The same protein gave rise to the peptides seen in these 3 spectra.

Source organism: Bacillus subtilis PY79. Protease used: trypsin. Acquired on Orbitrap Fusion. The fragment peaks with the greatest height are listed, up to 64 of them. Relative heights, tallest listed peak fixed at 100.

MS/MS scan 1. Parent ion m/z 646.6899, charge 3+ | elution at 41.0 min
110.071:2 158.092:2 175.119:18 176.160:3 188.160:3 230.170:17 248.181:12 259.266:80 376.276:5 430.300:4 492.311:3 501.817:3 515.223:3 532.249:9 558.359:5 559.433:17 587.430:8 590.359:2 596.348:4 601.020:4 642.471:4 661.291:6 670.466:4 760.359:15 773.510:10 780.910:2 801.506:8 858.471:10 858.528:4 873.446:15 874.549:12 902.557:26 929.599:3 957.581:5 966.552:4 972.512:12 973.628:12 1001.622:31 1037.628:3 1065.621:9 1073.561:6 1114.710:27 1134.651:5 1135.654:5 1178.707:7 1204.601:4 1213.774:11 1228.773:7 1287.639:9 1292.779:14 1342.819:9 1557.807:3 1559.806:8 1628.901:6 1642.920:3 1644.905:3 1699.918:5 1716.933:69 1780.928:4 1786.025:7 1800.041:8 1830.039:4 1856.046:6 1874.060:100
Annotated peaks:
175.119 → y1
532.249 → y4
661.291 → y5
760.359 → y6
873.446 → y7
972.512 → y8
1073.561 → y9
1204.601 → y10
587.430 → b1
966.552 → b4
1065.621 → b5
1178.707 → b6
158.092 → y1-NH3
515.223 → y4-NH3
1287.639 → y11-CH4SO
670.466 → b2-CH4SO
801.506 → b3-CH4SO
902.557 → b4-CH4SO
1001.622 → b5-CH4SO
1114.710 → b6-CH4SO
1213.774 → b7-CH4SO
1342.819 → b8-CH4SO
559.433 → a1
1037.628 → a5
230.170 → tag ion
Top candidate: [TMT6plex]-K[TMT6plex]M[Oxidation]MTVIVENQDR
Estimated confidence: probable, 90%
Other candidates: [TMT6plex]-K[TMT6plex]MM[Oxidation]TVIVENQDR (outside chance, 5%)

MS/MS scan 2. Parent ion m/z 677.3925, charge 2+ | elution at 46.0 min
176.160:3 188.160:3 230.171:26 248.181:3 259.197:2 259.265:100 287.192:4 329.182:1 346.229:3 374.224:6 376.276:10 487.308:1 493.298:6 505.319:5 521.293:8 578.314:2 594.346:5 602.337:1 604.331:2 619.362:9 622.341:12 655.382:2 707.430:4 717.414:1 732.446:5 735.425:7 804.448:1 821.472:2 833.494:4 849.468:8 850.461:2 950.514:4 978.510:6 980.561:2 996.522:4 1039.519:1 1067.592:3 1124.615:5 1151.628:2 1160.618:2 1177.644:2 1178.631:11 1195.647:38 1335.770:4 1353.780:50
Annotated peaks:
376.276 → y1
505.319 → y2
619.362 → y3
732.446 → y4
833.494 → y5
980.561 → y6
1067.592 → y7
287.192 → b1
374.224 → b2
521.293 → b3
622.341 → b4
735.425 → b5
849.468 → b6
978.510 → b7
487.308 → y2-H2O
602.337 → y3-NH3
604.331 → b4-H2O
717.414 → b5-H2O
259.197 → a1
346.229 → a2
493.298 → a3
594.346 → a4
707.430 → a5
821.472 → a6
950.514 → a7
1353.780 → precursor
329.182 → internal-TLN
230.171 → tag ion
Top candidate: [TMT6plex]-GSFTLNEK[TMT6plex]
Estimated confidence: secure, 99%

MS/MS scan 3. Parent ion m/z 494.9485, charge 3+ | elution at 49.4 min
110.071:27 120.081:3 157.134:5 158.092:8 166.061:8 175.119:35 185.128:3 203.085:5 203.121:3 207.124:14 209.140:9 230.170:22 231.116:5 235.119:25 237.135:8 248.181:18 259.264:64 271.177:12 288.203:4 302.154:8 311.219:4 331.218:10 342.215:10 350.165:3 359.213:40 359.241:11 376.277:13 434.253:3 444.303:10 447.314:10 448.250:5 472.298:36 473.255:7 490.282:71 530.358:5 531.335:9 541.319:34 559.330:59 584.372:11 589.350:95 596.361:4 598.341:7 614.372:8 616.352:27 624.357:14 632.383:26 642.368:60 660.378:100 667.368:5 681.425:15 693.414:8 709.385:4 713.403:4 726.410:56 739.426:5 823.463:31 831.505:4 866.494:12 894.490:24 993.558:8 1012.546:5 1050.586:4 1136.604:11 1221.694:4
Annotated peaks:
175.119 → y1
288.203 → y2
359.241 → y3
490.282 → y4
589.350 → y5
726.410 → y6
823.463 → y7
359.213 → b1
472.298 → b2
559.330 → b3
660.378 → b4
894.490 → b6
993.558 → b7
158.092 → y1-NH3
271.177 → y2-NH3
342.215 → y3-NH3
473.255 → y4-NH3
709.385 → y6-NH3
541.319 → b3-H2O
642.368 → b4-H2O
739.426 → b5-H2O
331.218 → a1
444.303 → a2
531.335 → a3
632.383 → a4
866.494 → a6
157.134 → internal-AL-CO
185.128 → internal-AL
203.085 → internal-MA
203.121 → internal-VM-CO
207.124 → internal-PH-CO
209.140 → internal-HV-CO
231.116 → internal-VM
235.119 → internal-PH
237.135 → internal-HV
302.154 → internal-VMA
110.071 → H immonium
230.170 → tag ion
Top candidate: [TMT6plex]-ELSTPHVMALR
Estimated confidence: secure, 99%

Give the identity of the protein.
Calcium-transporting ATPase (yloB, O34431).

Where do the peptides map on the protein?
ELSTPHVMALR (110-120), GSFTLNEK (359-366), KMMTVIVENQDR (440-451).

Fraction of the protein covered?
Sequence coverage is 3% (31 of 890 residues).